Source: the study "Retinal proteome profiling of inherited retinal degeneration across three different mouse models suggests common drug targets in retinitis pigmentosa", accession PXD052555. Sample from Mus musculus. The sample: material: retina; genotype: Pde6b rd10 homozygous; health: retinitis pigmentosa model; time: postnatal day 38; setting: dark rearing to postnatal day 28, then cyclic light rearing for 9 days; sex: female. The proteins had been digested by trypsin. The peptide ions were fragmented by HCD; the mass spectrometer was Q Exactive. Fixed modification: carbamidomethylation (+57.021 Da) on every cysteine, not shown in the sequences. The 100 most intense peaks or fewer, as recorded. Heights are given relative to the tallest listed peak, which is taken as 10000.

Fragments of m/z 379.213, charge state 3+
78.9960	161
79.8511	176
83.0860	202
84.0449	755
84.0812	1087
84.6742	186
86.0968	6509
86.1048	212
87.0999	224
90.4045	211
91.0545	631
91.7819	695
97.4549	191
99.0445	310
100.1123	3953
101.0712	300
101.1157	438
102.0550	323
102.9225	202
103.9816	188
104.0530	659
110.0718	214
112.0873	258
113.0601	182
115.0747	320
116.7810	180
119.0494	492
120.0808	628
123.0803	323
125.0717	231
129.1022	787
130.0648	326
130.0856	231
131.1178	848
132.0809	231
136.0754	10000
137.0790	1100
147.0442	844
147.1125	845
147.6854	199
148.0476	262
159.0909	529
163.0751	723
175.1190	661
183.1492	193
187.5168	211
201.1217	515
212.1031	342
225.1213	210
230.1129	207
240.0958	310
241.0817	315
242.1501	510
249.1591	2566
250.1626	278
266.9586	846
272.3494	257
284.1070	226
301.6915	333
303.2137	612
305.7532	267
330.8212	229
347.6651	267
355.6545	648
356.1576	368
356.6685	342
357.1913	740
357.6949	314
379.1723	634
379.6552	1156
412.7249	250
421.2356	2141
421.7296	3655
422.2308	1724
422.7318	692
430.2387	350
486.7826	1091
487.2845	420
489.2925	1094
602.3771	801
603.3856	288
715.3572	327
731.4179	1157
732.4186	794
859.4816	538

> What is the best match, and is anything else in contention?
{"YIQELWRK": "99%"}

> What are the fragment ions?
136.0754 -> Imm-Y; 86.0968 -> Imm-L/I; 421.7296 -> y6-NH3++; 249.1591 -> a2; 421.2356 -> y6-H2O++; 422.2308 -> y6-NH3++ M+1; 731.4179 -> y5; 137.0790 -> Imm-Y M+1; 489.2925 -> y3; 486.7826 -> y7++; 84.0812 -> Imm-K-NH3; 147.1125 -> y1; 602.3771 -> y4; 732.4186 -> y5 M+1; 129.1022 -> y1-H2O; 84.0449 -> Imm-E-H2O; 422.7318 -> y6-NH3++ M+2; 303.2137 -> y2; 859.4816 -> y6; 159.0909 -> Imm-W; 242.1501 -> IQ internal; 487.2845 -> y7++ M+1; 430.2387 -> y6++; 301.6915 -> y4++; 102.0550 -> Imm-E; 101.0712 -> Imm-Q; 603.3856 -> y4 M+1; 250.1626 -> a2 M+1; 112.0873 -> Imm-R-NH3; 130.0856 -> y1-NH3; 87.0999 -> Imm-L/I M+1

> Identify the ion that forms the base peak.
The signal at m/z 136.0754 is annotated Imm-Y: the immonium ion of tyrosine.